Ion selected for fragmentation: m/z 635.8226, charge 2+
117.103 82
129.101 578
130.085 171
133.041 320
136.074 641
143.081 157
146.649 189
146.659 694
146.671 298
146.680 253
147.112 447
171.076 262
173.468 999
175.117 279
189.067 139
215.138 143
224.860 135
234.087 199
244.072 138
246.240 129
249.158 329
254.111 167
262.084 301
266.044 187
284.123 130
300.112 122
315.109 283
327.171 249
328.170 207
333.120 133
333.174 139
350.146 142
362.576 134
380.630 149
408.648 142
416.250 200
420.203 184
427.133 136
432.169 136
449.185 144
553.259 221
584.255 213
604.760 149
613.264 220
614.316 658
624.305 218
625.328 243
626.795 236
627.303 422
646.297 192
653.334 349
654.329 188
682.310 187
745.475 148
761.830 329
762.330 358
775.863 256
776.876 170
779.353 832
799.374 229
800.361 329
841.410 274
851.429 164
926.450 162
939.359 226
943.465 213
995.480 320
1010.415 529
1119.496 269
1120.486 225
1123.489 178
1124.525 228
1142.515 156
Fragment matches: 147.112 y1 +K; 333.174 y3 +GE; 420.203 y4 +S; 646.297 y6 +PE; 943.465 y9 +PIS; 328.170 b2 +[Carbamyl]-QR; 851.429 b7; 995.480 b9 +SG; 1124.525 b10 +E; 129.101 y1-18; 130.085 y1-17; 627.303 precursor-17^2
Candidate sequences: {"[Carbamyl]-QRPISPESGEK": "65%"}
Precursor neutral mass: 1269.631 Da

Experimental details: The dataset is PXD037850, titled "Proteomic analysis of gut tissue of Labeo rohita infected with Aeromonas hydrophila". Taxonomy: Labeo rohita. Sample conditions: material: intestine tissue; treatment: vehicle (PBS injection); time: 48 hours post infection. Digested with trypsin. Peptides were fragmented with HCD and the spectra were recorded on Orbitrap Fusion.